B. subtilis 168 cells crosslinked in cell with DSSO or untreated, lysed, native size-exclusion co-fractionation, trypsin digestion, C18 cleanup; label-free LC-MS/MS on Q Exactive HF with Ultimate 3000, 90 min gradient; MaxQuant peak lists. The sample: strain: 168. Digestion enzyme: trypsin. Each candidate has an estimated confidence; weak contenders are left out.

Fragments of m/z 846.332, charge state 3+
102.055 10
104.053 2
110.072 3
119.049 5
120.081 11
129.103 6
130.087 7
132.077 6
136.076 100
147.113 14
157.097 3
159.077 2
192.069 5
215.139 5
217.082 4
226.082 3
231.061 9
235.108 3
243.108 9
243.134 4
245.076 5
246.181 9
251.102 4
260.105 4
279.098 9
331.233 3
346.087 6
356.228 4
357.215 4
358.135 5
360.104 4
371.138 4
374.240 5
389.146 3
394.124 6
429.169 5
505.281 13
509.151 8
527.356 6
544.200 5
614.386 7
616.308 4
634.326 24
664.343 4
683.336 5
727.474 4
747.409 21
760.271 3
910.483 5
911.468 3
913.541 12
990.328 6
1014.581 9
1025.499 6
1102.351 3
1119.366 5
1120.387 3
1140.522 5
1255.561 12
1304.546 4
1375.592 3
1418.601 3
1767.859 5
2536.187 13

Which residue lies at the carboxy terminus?
It is lysine (K).

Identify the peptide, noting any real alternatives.
NQDADSEDDEYDDDYIEMQVK
Estimated probability: 99%
Other possibilities: none

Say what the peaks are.
147.113 -> y1, 246.181 -> y2, 374.240 -> y3, 505.281 -> y4, 634.326 -> y5, 747.409 -> y6, 1025.499 -> y8, 1140.522 -> y9, 1255.561 -> y10, 1418.601 -> y11, 243.108 -> b2, 358.135 -> b3, 429.169 -> b4, 544.200 -> b5, 760.271 -> b7, 990.328 -> b9, 1119.366 -> b10, 129.103 -> y1-H2O, 130.087 -> y1-NH3, 356.228 -> y3-H2O, 357.215 -> y3-NH3, 616.308 -> y5-H2O, 226.082 -> b2-NH3, 1102.351 -> b10-NH3, 215.139 -> int IE-CO, 217.082 -> int SE, 231.061 -> int DD, 243.134 -> int IE, 245.076 -> int ED, 251.102 -> int YD-CO, 260.105 -> int MQ, 279.098 -> int YD, 346.087 -> int DDD, 360.104 -> int EDD, 371.138 -> int EMQ-H2O, 389.146 -> int EMQ, 394.124 -> int YDD, 509.151 -> int YDDD, 102.055 -> imm(E), 104.053 -> imm(M), 136.076 -> imm(Y)

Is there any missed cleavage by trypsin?
No missed sites.

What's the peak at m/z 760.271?
The peak at m/z 760.271 is assigned to b7, which represents the first 7 residues (NQDADSE), charge 1+.

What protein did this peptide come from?
Adapter protein MecA 2 (mecB, P50734), residues 79 to 99.